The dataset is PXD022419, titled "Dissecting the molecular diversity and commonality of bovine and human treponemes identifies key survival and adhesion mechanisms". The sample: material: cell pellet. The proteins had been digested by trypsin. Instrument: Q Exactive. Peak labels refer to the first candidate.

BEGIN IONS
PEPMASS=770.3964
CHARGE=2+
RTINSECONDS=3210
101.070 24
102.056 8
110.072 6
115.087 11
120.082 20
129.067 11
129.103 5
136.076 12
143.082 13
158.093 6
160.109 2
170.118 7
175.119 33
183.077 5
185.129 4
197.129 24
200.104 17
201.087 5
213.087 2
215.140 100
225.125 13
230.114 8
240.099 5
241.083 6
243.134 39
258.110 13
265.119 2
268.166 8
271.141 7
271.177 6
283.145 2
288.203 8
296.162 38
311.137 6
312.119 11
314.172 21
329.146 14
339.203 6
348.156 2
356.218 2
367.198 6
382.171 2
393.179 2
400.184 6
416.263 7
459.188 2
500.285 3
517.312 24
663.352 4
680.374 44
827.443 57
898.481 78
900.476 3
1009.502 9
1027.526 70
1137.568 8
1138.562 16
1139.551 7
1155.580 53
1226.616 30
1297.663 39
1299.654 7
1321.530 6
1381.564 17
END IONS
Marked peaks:
175.119 y1 +R
288.203 y2 +L
416.263 y3 +Q
517.312 y4 +T
680.374 y5 +Y
827.443 y6 +F
898.481 y7 +A
1027.526 y8 +E
1155.580 y9 +Q
1226.616 y10 +A
1297.663 y11 +A
243.134 b2 +EI
314.172 b3 +A
158.093 y1-NH3
271.177 y2-NH3
500.285 y4-NH3
663.352 y5-NH3
1137.568 y9-H2O
1138.562 y9-NH3
225.125 b2-H2O
296.162 b3-H2O
367.198 b4-H2O
102.056 a1
215.140 a2
115.087 internal AA-CO
143.082 internal AA
183.077 internal EA-H2O
185.129 internal IA
200.104 internal AQ
201.087 internal EA
230.114 internal TQ
240.099 internal QE-H2O
258.110 internal QE
265.119 internal YT
271.141 internal AAQ
311.137 internal AQE-H2O
329.146 internal AQE
348.156 internal EAF
393.179 internal YTQ
400.184 internal AAQE
101.070 Imm-Q
120.082 Imm-F
136.076 Imm-Y
Best match: EIAAQEAFYTQLR (firm, 99%)
PTMs: none | Elemental formula: C69H106N18O22 | Calculated mass: 1538.7729 Da | Backbone bonds with an ion: 11 of 12 | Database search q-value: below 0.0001 | Measured neutral mass: 1538.778 Da